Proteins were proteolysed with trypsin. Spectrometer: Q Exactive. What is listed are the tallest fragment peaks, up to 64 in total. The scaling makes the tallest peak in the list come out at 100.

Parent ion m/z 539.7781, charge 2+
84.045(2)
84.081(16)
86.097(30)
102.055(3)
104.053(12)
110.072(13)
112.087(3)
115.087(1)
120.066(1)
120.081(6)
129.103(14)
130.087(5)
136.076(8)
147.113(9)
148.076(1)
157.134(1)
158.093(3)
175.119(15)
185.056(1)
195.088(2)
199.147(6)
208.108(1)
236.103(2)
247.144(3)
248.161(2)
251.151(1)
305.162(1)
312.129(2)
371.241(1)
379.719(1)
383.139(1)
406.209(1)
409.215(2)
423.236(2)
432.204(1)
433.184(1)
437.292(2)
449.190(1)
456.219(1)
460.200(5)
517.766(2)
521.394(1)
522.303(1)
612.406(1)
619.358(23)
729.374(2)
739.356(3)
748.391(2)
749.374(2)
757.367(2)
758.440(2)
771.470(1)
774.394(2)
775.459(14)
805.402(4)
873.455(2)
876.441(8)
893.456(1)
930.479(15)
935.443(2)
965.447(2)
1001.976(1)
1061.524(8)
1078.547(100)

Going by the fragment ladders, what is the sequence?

Precursor: m/z 539.7781; charge: 2+; neutral mass: 1077.542 Da.

y series, reading in from the C-terminus, initial value water plus a proton (19.018):
y1 175.119: +156.101 = R
y3 423.236: +248.117 = a gap, perhaps F + T
y4 522.303: +99.067 = V
y5 619.358: +97.055 = P
y6 775.459: +156.101 = R
Difference between MH+ and the last y ion: 303.09 = a gap of unknown composition

b ladder, starting at 1.007 for a proton, read from the N-terminus:
b? 460.200: +459.193 = a gap of unknown composition
b? 757.367: +297.167 = a gap of unknown composition
From the final b ion to the full peptide (MH+, water subtracted): 303.17 = a gap, perhaps F + R

The complement of y 423.236 lies 101.05 from b 757.367: T
The complement of y 175.119 lies 147.07 from b 757.367: F

Combined: {303.09}RPVTFR. These steps give only the mass of each gap.

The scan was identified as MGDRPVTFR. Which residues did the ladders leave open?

MGD accounts for the 303.09 gap (calc. 303.089).
Total: 1077.539 Da calculated, 1077.542 Da from the precursor.

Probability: 99%
Matched peaks: 104.053 = imm M; 112.087 = imm R-NH3; 120.081 = imm F; 158.093 = y1-NH3+; 175.119 = y1+; 305.162 = y2-NH3+; 379.719 = y6-NH3++; 406.209 = y3-NH3+; 423.236 = y3+; 432.204 = a4+; 460.200 = b4+; 522.303 = y4+; 619.358 = y5+; 729.374 = a7+; 739.356 = b7-H2O+; 757.367 = b7+; 758.440 = y6-NH3+; 775.459 = y6+; 873.455 = y7-NH3+; 930.479 = y8-NH3+; 1078.547 = p+